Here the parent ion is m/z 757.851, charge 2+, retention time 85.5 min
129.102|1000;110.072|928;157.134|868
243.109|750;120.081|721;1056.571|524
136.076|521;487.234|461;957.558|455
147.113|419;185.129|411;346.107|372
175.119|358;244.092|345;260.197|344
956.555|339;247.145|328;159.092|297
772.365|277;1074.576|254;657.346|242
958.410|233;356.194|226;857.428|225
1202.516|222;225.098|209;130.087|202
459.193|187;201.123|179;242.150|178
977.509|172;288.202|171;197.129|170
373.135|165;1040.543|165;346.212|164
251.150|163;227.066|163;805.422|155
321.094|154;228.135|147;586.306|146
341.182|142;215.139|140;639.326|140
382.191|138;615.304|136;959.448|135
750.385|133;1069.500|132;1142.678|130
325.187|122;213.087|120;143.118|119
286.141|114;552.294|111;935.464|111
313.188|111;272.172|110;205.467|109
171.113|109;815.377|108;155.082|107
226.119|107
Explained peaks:
ion	m/z
immonium H	110.072
a2	157.134
y2	243.109
y4	487.234
b2	185.129
immonium W	159.092
y7	772.365
y6	657.346
y3	356.194
y10	1202.516
y2-H2O	225.098
internal-QDE	373.135
y5	586.306
y6-H2O	639.326
internal-MLH	382.191
internal-DAV	286.141
b3	313.188
Assignment: ALQDEWDAVMLHS, confident
Molecular formula: C66H99N17O22S | Calculated mass: 1513.6871 Da | Cleavages seen: 8 of 12 | Source protein: Pre-mRNA-processing factor 19 (PRPF19, Q9UMS4) | Location: 77-89 | Species: Homo sapiens | Neutral mass: 1513.687 Da | Order not fixed by the main ion series: A1-L2, D4-W6, H12-S13

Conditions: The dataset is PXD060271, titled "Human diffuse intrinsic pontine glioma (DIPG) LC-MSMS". The analysed material came from Homo sapiens. Whole cell lysates pulled down with anti-Flag affinity gel; eluates run on SDS-PAGE, Coomassie-stained, all bands excised and in-gel digested; LC-MS/MS on Q Exactive HF; proteins searched against human UniProt at 1% FDR. Sample conditions: material: cells; extract: anti-Flag immunoprecipitation. Proteins were proteolysed with trypsin. Peptides were fragmented with HCD and the spectra were recorded on Q Exactive HF.